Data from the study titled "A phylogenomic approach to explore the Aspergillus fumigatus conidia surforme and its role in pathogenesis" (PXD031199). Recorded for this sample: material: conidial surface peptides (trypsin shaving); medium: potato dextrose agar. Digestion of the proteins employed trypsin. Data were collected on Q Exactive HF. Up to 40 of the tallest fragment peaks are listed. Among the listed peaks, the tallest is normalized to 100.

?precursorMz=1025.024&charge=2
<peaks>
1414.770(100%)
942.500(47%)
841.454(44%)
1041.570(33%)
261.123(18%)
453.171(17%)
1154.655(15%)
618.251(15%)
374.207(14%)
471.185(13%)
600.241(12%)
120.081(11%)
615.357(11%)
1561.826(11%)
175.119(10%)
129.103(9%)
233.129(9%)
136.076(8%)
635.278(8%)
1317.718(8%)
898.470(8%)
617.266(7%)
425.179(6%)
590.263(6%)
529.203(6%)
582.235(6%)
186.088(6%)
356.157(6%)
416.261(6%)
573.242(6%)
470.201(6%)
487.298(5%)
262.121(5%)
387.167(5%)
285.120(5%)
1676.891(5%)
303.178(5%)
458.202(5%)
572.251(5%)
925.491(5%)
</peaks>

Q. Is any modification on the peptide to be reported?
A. No.

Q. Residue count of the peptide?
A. 19 amino acid residues.

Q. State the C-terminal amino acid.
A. Arginine [R].

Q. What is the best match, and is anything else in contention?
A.
* GSGTANFPYLVTPEQAIQR: 99%

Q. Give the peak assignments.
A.
175.119 y1
303.178 y2
416.261 y3
487.298 y4
615.357 y5
841.454 y7
942.500 y8
1041.570 y9
1154.655 y10
1317.718 y11
1414.770 y12
1561.826 y13
635.278 b7
285.120 b4-18
356.157 b5-18
470.201 b6-18
471.185 b6-17
617.266 b7-18
618.251 b7-17
186.088 int. AN
233.129 int. PY-28
261.123 int. PY
374.207 int. PYL
120.081 imm. F
136.076 imm. Y